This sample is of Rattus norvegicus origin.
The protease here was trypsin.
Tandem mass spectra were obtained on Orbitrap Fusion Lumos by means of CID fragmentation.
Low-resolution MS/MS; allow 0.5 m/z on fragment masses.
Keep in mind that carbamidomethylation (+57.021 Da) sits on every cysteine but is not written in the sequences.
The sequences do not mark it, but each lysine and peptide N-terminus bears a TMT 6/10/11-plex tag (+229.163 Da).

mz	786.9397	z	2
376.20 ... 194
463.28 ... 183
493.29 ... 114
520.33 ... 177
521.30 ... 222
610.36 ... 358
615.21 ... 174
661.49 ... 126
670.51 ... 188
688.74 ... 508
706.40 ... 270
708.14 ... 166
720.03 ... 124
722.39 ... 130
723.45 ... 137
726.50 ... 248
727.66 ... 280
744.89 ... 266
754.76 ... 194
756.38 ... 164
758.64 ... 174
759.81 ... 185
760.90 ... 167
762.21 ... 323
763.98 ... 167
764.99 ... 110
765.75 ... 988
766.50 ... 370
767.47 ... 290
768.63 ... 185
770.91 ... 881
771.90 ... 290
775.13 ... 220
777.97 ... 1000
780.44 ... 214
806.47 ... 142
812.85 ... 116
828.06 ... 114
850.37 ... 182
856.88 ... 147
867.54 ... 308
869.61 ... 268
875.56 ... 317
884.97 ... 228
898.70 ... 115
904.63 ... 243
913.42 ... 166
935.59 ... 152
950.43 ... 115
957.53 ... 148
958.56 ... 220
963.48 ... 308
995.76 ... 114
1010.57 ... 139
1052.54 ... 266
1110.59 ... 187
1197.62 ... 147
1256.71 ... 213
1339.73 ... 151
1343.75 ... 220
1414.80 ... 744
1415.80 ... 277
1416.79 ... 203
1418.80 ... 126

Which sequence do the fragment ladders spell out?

The precursor has m/z 786.9397 and charge 2+, which gives a neutral mass of 1571.865 Da.

y fragments, read from the C-terminus, starting with one water and one proton (19.018):
y1 376.20: +357.18 = K(+229.16)
y2 463.28: +87.08 = S
y3 610.36: +147.08 = F
y4 723.45: +113.09 = L/I
y5 780.44: +56.99 = G
y6 867.54: +87.10 = S
y8 1052.54: +185.00 = a gap consistent with A + N, or G + Q
y10 1256.71: +204.17 = a gap consistent with F + G, or G + M(+15.99)
What is left from the last y ion to MH+: 316.16 = S with the terminal +229.16

Here is the b series, read from the N-terminus and starting from a proton (1.007):
b? 521.30: +520.29 = a gap consistent with C(+57.02) + M, or Q + Y, after taking off the terminal +229.16
b? 706.40: +185.10 = a gap consistent with A + N, or G + Q
b? 850.37: +143.97 = a gap consistent with G + S
b? 963.48: +113.11 = L/I
b? 1110.59: +147.11 = F
b? 1197.62: +87.03 = S
(MH+ - H2O) less the final b ion: 357.24 = K(+229.16)

Together the steps give S[204.17][185.10]SGLFSK, with each open stretch written as its mass. I and L are not distinguished.

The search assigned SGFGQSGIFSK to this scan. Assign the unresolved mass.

GF accounts for the 204.17 gap (calc. 204.090).
GQ accounts for the 185.10 gap (calc. 185.080).
Total: 1571.871 Da calculated, 1571.865 Da from the precursor.

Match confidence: 99%
Fragment matches: y1 = 376.20 | y2 = 463.28 | a3 = 493.29 | b3 = 521.30 | y3 = 610.36 | b5 = 706.40 | y4 = 723.45 | parent-H2O^2+ = 777.97 | y5 = 780.44 | b7 = 850.37 | y6 = 867.54 | b8 = 963.48 | y8 = 1052.54 | b9 = 1110.59 | b10 = 1197.62 | y10 = 1256.71